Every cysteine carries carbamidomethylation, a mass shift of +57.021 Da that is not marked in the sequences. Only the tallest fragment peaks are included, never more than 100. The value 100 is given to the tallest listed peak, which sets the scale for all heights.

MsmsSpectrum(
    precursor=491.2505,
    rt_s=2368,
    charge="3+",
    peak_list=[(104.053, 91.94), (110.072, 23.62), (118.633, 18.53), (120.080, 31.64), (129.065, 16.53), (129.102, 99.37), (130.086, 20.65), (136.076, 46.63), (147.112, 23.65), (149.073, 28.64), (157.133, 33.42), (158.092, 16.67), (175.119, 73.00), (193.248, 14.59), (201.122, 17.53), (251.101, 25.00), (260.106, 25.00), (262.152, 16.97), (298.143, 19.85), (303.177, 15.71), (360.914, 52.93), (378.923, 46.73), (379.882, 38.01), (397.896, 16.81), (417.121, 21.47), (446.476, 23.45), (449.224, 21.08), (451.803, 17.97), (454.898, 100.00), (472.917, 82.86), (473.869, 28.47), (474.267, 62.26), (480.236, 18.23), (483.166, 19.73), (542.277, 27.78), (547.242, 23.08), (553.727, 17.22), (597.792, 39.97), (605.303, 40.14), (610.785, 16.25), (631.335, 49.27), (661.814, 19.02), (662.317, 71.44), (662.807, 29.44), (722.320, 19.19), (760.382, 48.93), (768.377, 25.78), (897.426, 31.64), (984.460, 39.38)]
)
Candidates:
1. KNFGKEYMGIER (90%)
Modified residues: none
Theoretical neutral mass: 1470.7289 Da
Mass error: +0.5 ppm
Intensity explained: 25%
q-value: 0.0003
Protein match: thioredoxin-dependent peroxiredoxin (BATR1942_01935, A0ABM5LUJ2)
Location: 109-120
Precursor neutral mass: 1470.730 Da
What each peak is: 104.053 [Imm-M], 120.080 [Imm-F], 136.076 [Imm-Y], 158.092 [y1-NH3], 175.119 [y1], 474.267 [y4], 605.303 [y5], 768.377 [y6], 897.426 [y7]

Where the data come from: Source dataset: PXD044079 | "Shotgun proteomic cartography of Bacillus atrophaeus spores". Biological source: Bacillus atrophaeus ATCC 9372. Recorded for this sample: strain: ATCC 9372; material: spores; extract: SDS-PAGE single band, trypsin digest. The proteins were cleaved with trypsin. Acquisition instrument: Q Exactive HF.